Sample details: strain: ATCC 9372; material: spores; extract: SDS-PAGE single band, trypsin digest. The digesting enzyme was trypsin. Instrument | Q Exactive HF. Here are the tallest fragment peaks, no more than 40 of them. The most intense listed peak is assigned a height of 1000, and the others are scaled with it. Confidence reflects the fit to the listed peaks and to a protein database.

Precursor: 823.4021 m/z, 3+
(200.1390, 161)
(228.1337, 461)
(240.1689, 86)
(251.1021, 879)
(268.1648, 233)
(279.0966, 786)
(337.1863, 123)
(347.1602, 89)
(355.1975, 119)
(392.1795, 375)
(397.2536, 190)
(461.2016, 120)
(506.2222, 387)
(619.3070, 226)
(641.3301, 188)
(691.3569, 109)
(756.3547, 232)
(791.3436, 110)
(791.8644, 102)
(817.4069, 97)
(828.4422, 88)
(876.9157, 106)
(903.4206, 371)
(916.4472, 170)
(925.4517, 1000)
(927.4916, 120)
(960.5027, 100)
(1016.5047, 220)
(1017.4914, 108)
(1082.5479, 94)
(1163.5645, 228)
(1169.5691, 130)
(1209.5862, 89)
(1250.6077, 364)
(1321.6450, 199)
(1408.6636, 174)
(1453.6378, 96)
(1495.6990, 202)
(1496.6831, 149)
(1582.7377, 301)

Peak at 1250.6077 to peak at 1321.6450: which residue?
A difference of 71.0373 is observed; it matches alanine (A), residue mass 71.0371.

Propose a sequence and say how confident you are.
DYLNIPGISSSASFLFDEDHLK [99%]

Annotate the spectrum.
200.14 [int. LN-CO], 228.13 [int. LN], 251.10 [a2], 268.16 [int. IPG], 279.10 [b2], 355.20 [int. PGIS], 392.18 [b3], 397.25 [y3], 506.22 [b4], 619.31 [b5], 641.33 [y5], 756.35 [y6], 791.86 [y14^2+], 817.41 [precursor-H2O^3+], 876.92 [y16^2+], 903.42 [y7], 916.45 [y17-H2O^2+], 925.45 [y17^2+], 1016.50 [y8], 1163.56 [y9], 1250.61 [y10], 1321.65 [y11], 1408.66 [y12], 1495.70 [y13], 1582.74 [y14]